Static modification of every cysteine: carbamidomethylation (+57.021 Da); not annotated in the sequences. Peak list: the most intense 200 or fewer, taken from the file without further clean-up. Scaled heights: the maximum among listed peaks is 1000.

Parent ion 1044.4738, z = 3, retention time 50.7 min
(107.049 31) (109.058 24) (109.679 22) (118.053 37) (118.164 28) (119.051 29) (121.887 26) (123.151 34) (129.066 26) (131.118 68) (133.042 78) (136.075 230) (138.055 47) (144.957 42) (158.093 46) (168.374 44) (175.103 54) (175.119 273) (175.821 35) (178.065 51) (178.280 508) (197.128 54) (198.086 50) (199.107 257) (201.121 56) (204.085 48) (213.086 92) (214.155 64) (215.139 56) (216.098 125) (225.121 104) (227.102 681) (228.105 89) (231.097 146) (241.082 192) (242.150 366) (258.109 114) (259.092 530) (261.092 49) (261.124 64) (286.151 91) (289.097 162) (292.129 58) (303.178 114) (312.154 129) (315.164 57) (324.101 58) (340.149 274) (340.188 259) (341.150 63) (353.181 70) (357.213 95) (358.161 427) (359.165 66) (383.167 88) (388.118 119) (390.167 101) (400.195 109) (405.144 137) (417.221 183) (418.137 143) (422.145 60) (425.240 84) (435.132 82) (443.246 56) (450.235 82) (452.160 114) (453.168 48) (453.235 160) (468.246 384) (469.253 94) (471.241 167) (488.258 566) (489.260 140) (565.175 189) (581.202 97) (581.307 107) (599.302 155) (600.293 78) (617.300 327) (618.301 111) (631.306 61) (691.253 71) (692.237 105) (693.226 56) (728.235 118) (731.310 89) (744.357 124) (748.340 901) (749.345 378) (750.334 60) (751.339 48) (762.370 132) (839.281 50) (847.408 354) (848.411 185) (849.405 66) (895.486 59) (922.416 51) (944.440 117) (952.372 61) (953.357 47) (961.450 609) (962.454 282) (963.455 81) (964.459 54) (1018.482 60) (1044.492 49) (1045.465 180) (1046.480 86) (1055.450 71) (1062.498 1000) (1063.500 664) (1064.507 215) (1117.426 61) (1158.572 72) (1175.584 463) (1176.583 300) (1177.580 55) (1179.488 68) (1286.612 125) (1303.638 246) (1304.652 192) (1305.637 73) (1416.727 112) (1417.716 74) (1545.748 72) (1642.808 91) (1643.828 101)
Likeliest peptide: EEVLQYCQEM(+15.99)YPELQITNVMEANQR
Match confidence: 99%
Elemental formula: C132H207N35O47S3
Calculated monoisotopic mass: 3130.4046 Da
Intensity explained: 77%
Bonds covered: 19 of 24
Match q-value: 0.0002
Measured neutral mass: 3130.400 Da
Order taken from the database: C7-E9, M10-Y11, P12-E13
Assigned peaks: 175.119 y1, 303.178 y2, 417.221 y3, 488.258 y4, 617.300 y5, 748.340 y6, 847.408 y7, 961.450 y8, 1062.498 y9, 1175.584 y10, 1303.638 y11, 1416.727 y12, 1642.808 y14, 259.092 b2, 358.161 b3, 471.241 b4, 599.302 b5, 762.370 b6, 1179.488 b9, 158.093 y1-NH3, 286.151 y2-NH3, 400.195 y3-NH3, 731.310 y6-NH3, 1286.612 y11-NH3, 241.082 b2-H2O, 340.149 b3-H2O, 453.235 b4-H2O, 744.357 b6-H2O, 231.097 a2, 197.128 internal IT-H2O, 198.086 internal TN-H2O, 199.107 internal PE-CO, 214.155 internal LQ-CO, 215.139 internal IT, 216.098 internal TN, 227.102 internal PE, 242.150 internal LQ, 258.109 internal QE, 261.092 internal ME, 261.124 internal YP, 289.097 internal CQ, 292.129 internal QY, 315.164 internal TNV, 324.101 internal YC, 340.188 internal PEL, 390.167 internal YPE, 405.144 internal QEM(+15.99), 418.137 internal CQE, 452.160 internal QYC, 468.246 internal PELQ, 565.175 internal CQEM(+15.99), 581.202 internal YCQE, 133.042 C(cam) immonium, 136.075 Y immonium, 228.105 internal PE+i, 341.150 b3-H2O+i, 359.165 b3+i, 469.253 internal PELQ+i, 489.260 y4+i, 618.301 y5+i, 749.345 y6+i, 848.411 y7+i, 962.454 y8+i, 963.455 y8+2i, 964.459 y8+3i, 1063.500 y9+i, 1064.507 y9+2i, 1176.583 y10+i, 1177.580 y10+2i, 1304.652 y11+i

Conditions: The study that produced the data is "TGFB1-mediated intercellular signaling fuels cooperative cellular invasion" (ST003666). Organism: Homo sapiens. Recorded for this sample: material: conditioned medium; strain: follower subpopulation. enzyme=trypsin. Acquisition: HCD on Thermo Orbitrap Fusion Lumos Tribrid.